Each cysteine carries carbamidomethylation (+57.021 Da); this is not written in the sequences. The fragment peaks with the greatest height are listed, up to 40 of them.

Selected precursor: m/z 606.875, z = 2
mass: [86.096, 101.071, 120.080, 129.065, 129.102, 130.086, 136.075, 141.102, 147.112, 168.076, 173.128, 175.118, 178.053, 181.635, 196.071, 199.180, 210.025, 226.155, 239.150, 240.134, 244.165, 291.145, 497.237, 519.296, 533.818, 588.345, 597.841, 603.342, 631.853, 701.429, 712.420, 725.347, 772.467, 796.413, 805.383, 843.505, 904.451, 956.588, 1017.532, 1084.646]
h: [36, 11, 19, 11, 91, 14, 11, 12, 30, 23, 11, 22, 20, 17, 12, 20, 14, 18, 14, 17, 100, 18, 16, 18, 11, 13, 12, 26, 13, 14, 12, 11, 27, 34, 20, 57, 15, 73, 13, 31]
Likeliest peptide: KQLAALTQAIR
How sure: 99%
Competing matches: none in contention
PTMs: none | Molecular formula: C53H97N17O15 | Calculated mass: 1211.7350 Da | Matched intensity: 34% | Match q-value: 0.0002 | Neutral mass: 1211.735 Da
What each peak is: imm. L/I (86.096); imm. Q (101.071); y1 (175.118); b2-H2O (239.150); b2-NH3 (240.134); y10-H2O++ (533.818); y5 (588.345); y6 (701.429); y7 (772.467); y8 (843.505); y9 (956.588); y10 (1084.646)

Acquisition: The sample comes from Mus musculus. Experimental condition: material: keratinocytes; genotype: Cre-inducible TurboID-MAP3K1 transgenic. Peptides were produced with trypsin as the protease. Which instrument and fragmentation? Orbitrap Eclipse and HCD.